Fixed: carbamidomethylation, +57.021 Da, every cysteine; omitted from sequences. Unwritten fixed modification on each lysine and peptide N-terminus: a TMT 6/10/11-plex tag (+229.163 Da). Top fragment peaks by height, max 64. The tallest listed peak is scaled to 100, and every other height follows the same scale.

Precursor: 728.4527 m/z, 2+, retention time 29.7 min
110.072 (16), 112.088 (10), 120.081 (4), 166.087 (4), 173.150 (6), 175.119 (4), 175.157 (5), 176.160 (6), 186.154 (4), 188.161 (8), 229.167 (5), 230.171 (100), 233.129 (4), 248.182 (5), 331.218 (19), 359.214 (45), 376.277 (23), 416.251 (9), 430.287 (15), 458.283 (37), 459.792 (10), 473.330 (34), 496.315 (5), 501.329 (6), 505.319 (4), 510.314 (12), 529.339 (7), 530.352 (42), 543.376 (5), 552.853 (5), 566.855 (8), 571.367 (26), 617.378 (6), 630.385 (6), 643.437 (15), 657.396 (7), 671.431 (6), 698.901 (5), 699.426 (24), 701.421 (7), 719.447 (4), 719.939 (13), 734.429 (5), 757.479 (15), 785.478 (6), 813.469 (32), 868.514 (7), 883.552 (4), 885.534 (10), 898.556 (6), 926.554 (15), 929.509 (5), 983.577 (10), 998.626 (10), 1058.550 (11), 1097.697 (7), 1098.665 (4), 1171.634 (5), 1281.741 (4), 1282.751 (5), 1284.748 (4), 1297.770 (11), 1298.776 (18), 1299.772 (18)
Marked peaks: {"376.28": "y1", "473.33": "y2", "530.35": "y3", "643.44": "y4", "757.48": "y5", "885.53": "y6", "998.63": "y7", "1097.70": "y8", "359.21": "b1", "458.28": "b2", "571.37": "b3", "699.43": "b4", "813.47": "b5", "926.55": "b6", "983.58": "b7", "868.51": "y6-NH3", "331.22": "a1", "430.29": "a2", "543.38": "a3", "671.43": "a4", "785.48": "a5", "898.56": "a6", "719.45": "parent-H2O^2", "719.94": "parent-NH3^2", "230.17": "whole tag"}
Top hit: EVLQNLGPK
ID confidence: almost certain, 99%
Monoisotopic mass: 1454.8863 Da
Share of listed intensity explained: 66%
Source protein: Isoform LCRMP-4 of Dihydropyrimidinase-related protein 3 (DPYSL3, Q14195-2)
Residues: 117-125
Precursor neutral mass: 1454.891 Da
Residues the ladder does not order: none

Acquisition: The biological material was derived from Homo sapiens. Experimental condition: run type: fraction series; material: synovial tissue; mixed groups: rheumatoid arthritis pools and osteoarthritis pools; extract: high pH reversed-phase peptide fraction. The protein sample was treated with trypsin for digestion. The peptide ions were fragmented by HCD; the mass spectrometer was Q Exactive.